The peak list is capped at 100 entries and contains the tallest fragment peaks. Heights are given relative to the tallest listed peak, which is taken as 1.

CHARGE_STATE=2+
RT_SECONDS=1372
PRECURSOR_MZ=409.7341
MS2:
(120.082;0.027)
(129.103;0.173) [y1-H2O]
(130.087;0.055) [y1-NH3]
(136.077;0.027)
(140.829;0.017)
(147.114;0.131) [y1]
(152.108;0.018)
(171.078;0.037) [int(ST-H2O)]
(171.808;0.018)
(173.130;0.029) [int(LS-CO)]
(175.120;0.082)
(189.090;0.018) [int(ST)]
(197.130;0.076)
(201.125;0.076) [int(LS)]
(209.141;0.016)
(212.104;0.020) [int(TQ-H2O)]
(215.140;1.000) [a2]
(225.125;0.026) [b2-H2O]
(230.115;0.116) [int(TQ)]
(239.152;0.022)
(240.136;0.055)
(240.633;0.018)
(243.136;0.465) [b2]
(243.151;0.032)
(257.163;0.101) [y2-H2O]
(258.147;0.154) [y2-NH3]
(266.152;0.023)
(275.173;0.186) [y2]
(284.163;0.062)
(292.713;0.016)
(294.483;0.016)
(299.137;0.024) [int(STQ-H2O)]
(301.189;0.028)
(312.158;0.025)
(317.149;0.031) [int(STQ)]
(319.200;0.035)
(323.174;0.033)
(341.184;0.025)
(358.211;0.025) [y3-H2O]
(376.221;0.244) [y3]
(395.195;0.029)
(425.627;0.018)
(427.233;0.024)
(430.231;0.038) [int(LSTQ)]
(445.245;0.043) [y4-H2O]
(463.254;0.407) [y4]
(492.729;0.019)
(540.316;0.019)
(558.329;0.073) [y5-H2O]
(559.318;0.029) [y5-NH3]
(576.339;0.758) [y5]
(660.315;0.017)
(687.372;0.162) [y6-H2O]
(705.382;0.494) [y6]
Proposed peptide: LELSTQK, 99%
PTMs: none
Molecular formula: C35H63N9O13
Calculated monoisotopic mass: 817.4545 Da
Precursor mass error: -1.1 ppm
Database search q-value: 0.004
Source protein: Liprin-alpha-1 isoform X1 (LOC113500255, A0A7E5W8E7)
Protein positions: 364-370
Stretches of unproven order: none

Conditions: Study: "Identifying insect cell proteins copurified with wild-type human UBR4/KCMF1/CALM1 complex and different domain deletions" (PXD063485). Derived from Trichoplusia ni. Enzyme used for proteolysis: trypsin. Acquisition details: instrument Orbitrap Exploris 480, fragmentation HCD.